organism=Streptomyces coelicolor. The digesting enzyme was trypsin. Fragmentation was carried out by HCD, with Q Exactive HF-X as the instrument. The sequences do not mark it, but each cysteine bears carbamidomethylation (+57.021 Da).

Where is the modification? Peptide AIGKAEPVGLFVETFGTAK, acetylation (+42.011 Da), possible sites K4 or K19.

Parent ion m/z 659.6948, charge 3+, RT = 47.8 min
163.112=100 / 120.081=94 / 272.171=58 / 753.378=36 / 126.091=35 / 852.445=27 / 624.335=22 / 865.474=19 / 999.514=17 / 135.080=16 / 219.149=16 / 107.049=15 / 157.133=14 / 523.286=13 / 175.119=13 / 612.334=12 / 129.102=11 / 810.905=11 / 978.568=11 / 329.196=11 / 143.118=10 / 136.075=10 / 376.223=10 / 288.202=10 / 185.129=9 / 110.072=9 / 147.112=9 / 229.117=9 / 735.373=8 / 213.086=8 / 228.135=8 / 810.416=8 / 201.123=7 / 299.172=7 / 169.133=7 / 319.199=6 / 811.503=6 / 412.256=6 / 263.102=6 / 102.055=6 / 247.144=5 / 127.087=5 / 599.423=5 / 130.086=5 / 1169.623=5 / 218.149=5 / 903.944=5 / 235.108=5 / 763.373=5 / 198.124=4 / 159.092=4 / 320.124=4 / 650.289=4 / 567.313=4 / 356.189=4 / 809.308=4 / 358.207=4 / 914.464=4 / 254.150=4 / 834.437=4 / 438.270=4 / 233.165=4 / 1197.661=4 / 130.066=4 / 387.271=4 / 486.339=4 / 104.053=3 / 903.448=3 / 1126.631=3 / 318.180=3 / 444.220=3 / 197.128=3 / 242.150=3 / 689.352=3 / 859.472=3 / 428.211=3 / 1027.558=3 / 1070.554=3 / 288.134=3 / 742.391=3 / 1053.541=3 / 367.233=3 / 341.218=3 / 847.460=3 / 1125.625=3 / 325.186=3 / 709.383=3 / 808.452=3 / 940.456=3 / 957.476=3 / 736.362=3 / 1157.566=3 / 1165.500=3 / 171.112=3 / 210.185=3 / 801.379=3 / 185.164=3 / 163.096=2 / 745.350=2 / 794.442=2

K4 is the modified position, so the peptide reads AIGK(ac)AEPVGLFVETFGTAK. What is seen for y6 at 624.335, y7 at 753.378 and y8 at 852.445 fits K4 and does not fit K19.

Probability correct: 99%
What each peak is:
imm E: 102.055
imm F: 120.081
imm K(ac)-NH3: 126.091
y1-H2O: 129.102
y1-NH3: 130.086
imm K(ac): 143.118
y1: 147.112
a2: 157.133
b2: 185.129
y2-NH3: 201.123
y2: 218.149
b3: 242.150
int(PVG): 254.150
int(GK(ac)A): 299.172
int(GLF): 318.180
y3: 319.199
int(IGK(ac)): 341.218
y4-H2O: 358.207
int(PVGL): 367.233
y4: 376.223
b4: 412.256
int(GK(ac)AE): 428.211
y5: 523.286
b6: 612.334
y6: 624.335
b7: 709.383
y7-H2O: 735.373
y7-NH3: 736.362
y7: 753.378
b8: 808.452
y8-H2O: 834.437
b9-H2O: 847.460
y8: 852.445
y16-H2O²⁺: 859.472
b9: 865.474
b10: 978.568
y9: 999.514
b11: 1125.625
b11 13C: 1126.631
y11: 1169.623